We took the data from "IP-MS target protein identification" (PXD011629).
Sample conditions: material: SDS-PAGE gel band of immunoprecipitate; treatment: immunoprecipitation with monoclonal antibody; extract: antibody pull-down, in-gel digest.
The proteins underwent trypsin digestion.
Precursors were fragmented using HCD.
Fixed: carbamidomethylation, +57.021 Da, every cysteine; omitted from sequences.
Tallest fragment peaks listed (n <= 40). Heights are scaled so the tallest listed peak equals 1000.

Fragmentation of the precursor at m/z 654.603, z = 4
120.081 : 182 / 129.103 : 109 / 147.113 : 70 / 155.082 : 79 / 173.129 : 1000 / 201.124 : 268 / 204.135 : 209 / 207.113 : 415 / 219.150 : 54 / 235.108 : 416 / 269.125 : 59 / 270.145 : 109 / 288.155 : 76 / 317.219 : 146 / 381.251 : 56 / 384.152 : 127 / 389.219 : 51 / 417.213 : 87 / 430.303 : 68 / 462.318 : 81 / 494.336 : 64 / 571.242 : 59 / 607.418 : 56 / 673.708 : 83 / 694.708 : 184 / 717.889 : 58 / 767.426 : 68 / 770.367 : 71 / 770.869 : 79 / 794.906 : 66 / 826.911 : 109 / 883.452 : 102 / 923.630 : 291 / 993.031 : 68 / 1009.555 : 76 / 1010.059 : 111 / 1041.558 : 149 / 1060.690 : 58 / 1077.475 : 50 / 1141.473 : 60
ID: SLSFVPGNDFEM(ox)SKHPGLLLILGK 0.90
Modifications: oxidation on M12; Calculated monoisotopic mass: 2614.3829 Da; Backbone bonds with an ion: 10 of 23; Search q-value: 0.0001; Protein: AT-rich interactive domain-containing protein 1A (ARID1A, O14497); Location: 1990-2013; Taxon: Homo sapiens; Order taken from the database: S1-L2, F4-V5, G7-K14, P16-L20
Fragment ions:
120.081 : 182 imm F / 129.103 : 109 y1-H2O / 147.113 : 70 y1 / 155.082 : 79 internal-PG / 173.129 : 1000 a2 / 201.124 : 268 b2 / 204.135 : 209 y2 / 207.113 : 415 internal-SF-CO / 219.150 : 54 ? / 235.108 : 416 internal-SF / 269.125 : 59 internal-PGN / 270.145 : 109 b3-H2O / 288.155 : 76 b3 / 317.219 : 146 y3 / 381.251 : 56 internal-PGLL / 384.152 : 127 internal-PGND / 389.219 : 51 ? / 417.213 : 87 b4-H2O / 430.303 : 68 y4 / 462.318 : 81 y9++ / 494.336 : 64 internal-PGLLL / 571.242 : 59 ? / 607.418 : 56 internal-PGLLLI / 673.708 : 83 ? / 694.708 : 184 y19+++ / 717.889 : 58 ? / 767.426 : 68 ? / 770.367 : 71 ? / 770.869 : 79 ? / 794.906 : 66 ? / 826.911 : 109 ? / 883.452 : 102 ? / 923.630 : 291 y9 / 993.031 : 68 y18++ / 1009.555 : 76 y19-CH4SO++ / 1010.059 : 111 y19-CH4SO++ M+1 / 1041.558 : 149 y19++ / 1060.690 : 58 y10 / 1077.475 : 50 ? / 1141.473 : 60 ?